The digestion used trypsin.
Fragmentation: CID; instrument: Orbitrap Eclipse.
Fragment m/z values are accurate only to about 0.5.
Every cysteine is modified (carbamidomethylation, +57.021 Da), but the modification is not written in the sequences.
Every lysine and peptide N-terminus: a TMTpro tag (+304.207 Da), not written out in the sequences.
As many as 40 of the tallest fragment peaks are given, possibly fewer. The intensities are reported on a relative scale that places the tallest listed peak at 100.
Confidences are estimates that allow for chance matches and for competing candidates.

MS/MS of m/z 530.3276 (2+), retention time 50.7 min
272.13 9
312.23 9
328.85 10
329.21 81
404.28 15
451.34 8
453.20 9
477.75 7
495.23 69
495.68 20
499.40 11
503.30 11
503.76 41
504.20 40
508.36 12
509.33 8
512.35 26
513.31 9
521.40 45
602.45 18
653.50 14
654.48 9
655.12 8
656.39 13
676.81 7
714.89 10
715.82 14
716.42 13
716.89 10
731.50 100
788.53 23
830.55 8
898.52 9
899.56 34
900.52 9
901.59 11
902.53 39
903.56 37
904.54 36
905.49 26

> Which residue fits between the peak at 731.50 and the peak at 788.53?
With a residue mass of 57.02, glycine (G) matches the gap of 57.03.

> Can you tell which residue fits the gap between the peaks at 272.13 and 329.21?
The difference is 57.08, which corresponds to glycine (G), residue mass 57.02.

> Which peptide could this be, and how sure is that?
VVVEGPR
Posterior probability: 98%
Other possibilities: none in contention

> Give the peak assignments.
272.13 [y2+], 312.23 [y3-NH3+], 328.85 [y6++], 329.21 [y3+], 404.28 [b1+], 503.30 [b2+], 521.40 [precursor-H2O++], 602.45 [b3+], 656.39 [y6+], 731.50 [b4+], 788.53 [b5+]

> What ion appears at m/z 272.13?
The ion observed at m/z 272.13 is y2+. It represents the last 2 residues (PR), charge 1+.

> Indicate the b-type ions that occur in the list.
b1, b2, b3, b4 and b5.

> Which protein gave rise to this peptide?
Dioxygenase (KY5_0803c, A0A291Q257), residues 273 to 279; the same sequence is also encoded elsewhere (other genes: 1).

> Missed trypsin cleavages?
No missed cleavages.